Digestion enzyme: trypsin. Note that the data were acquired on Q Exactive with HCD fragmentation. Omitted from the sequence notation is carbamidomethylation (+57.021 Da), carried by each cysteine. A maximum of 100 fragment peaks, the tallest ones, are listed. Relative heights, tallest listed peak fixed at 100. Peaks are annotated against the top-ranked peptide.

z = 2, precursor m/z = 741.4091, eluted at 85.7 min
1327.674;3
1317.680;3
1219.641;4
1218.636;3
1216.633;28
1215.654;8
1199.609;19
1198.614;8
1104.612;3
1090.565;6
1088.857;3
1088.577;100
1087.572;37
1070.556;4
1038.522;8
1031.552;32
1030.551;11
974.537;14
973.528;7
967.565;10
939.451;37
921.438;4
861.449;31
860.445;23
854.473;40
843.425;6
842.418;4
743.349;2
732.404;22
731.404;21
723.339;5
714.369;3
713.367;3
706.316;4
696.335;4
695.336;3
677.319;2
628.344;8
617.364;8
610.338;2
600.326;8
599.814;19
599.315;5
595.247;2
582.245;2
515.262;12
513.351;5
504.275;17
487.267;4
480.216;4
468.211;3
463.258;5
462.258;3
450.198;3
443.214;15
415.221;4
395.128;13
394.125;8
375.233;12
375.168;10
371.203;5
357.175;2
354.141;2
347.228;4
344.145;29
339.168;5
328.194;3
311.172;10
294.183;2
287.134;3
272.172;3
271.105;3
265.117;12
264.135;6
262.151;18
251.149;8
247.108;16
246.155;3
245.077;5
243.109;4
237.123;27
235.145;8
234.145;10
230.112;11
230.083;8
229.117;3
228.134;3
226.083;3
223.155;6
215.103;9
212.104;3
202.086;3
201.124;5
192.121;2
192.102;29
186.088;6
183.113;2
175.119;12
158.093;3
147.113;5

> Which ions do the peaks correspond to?
158.09 -> y1-NH3 | 175.12 -> y1 | 237.12 -> a2 | 247.11 -> b2-H2O | 265.12 -> b2 | 272.17 -> y2 | 487.27 -> a4 | 513.35 -> y4 | 515.26 -> b4 | 610.34 -> b5-H2O | 628.34 -> b5 | 732.40 -> p-H2O 2+ | 854.47 -> y7 | 967.57 -> y8 | 1104.61 -> y9

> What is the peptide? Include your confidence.
YTIHIPEDLKPR (99%)
Another precursor seems to contribute: YTQGGLENLELSR, charge 2, m/z 740.38; its peaks: 262.15 -> y2 | 375.23 -> y3 | 450.20 -> b4 | 504.28 -> y4 | 617.36 -> y5 | 731.40 -> y6 | 860.45 -> y7 | 973.53 -> y8 | 1030.55 -> y9 | 1087.57 -> y10